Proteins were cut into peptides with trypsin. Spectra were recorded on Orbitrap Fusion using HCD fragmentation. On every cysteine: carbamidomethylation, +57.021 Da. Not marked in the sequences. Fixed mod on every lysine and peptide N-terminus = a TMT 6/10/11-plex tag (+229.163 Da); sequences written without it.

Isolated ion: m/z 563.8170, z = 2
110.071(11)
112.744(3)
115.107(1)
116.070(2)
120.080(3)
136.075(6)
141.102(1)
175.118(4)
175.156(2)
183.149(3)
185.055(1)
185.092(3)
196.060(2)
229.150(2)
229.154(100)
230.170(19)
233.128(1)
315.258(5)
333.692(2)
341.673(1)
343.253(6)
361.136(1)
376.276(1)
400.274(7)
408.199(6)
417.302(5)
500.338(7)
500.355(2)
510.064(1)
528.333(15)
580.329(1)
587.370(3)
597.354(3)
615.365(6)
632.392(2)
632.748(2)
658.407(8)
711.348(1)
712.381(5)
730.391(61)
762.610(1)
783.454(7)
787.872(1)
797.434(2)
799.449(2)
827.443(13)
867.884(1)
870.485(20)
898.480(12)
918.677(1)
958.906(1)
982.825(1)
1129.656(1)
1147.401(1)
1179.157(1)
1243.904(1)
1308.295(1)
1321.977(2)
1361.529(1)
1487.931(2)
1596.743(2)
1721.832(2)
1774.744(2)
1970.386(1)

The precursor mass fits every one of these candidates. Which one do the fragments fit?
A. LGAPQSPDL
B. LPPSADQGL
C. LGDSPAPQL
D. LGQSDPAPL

D = LGQSDPAPL.

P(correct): 0.99
Matched peaks:
y2 229.154
b5 730.391
a7 870.485
whole tag 230.170
b3 528.333
b6 827.443
b7 898.480
a3 500.338
b2 400.274
b1 343.253
b4 615.365
b5-H2O 712.381
a1 315.258
b4-H2O 597.354
a4 587.370
a6 799.449